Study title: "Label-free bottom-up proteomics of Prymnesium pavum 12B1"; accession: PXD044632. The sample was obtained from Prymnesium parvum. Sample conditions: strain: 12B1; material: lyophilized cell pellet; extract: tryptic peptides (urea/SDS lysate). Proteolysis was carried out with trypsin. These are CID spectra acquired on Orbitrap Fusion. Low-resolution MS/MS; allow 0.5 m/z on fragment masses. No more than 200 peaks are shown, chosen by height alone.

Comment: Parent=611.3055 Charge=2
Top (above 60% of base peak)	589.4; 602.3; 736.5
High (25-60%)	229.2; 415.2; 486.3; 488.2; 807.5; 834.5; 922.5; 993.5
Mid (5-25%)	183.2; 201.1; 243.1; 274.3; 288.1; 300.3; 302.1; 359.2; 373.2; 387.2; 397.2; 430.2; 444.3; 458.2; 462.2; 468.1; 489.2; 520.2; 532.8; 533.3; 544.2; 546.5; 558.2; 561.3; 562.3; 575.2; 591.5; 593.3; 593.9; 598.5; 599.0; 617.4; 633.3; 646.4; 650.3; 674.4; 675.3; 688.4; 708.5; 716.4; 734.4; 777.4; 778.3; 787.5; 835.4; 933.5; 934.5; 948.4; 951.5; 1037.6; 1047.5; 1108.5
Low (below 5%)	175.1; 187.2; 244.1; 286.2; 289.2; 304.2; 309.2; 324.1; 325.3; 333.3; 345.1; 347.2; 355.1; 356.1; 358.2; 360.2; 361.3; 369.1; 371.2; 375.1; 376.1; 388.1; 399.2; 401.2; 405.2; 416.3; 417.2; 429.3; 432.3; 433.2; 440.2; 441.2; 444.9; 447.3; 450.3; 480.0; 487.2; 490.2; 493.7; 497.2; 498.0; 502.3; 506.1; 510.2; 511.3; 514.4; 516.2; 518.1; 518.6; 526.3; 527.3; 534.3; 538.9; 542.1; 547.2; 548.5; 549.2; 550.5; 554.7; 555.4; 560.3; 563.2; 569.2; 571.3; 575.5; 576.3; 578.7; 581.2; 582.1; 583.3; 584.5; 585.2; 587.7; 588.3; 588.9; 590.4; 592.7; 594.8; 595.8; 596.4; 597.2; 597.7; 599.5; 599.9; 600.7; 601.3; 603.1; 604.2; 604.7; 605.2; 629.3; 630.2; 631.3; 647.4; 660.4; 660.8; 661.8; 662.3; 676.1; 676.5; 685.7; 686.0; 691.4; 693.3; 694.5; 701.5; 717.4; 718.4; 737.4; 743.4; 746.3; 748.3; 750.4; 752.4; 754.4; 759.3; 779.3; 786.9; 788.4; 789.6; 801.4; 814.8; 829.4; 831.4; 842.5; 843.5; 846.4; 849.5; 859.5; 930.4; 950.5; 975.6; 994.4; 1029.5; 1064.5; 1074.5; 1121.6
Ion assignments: 175.1: y1, 274.3: y2, 373.2: y3, 488.2: y4, 589.4: y5, 736.5: y6, 807.5: y7, 922.5: y8, 993.5: y9, 1108.5: y10, 229.2: b2, 300.3: b3, 415.2: b4, 486.3: b5, 633.3: b6, 734.4: b7, 948.4: b9, 1047.5: b10, 397.2: b4-H2O, 716.4: b7-H2O, 831.4: b8-H2O, 930.4: b9-H2O, 1029.5: b10-H2O, 201.1: a2, 387.2: a4, 458.2: a5, 602.3: parent-H2O++, 416.3: b4 iso1, 487.2: b5 iso1, 489.2: y4 iso1, 590.4: y5 iso1, 717.4: b7-H2O iso1, 737.4: y6 iso1, 994.4: y9 iso1
First choice: LDADAFTDVVR
Confidence: firm
PTMs: none
Precursor mass error: -5.9 ppm
Matched intensity: 47%
Cleavages seen: 10 of 10
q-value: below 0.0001
From protein: Alpha-soluble NSF attachment protein (AB1Y20_016969, A0AB34ICI1)
Position in protein: 246-256
Taxon: Prymnesium parvum
Neutral mass: 1220.596 Da
Order not fixed by the main ion series: none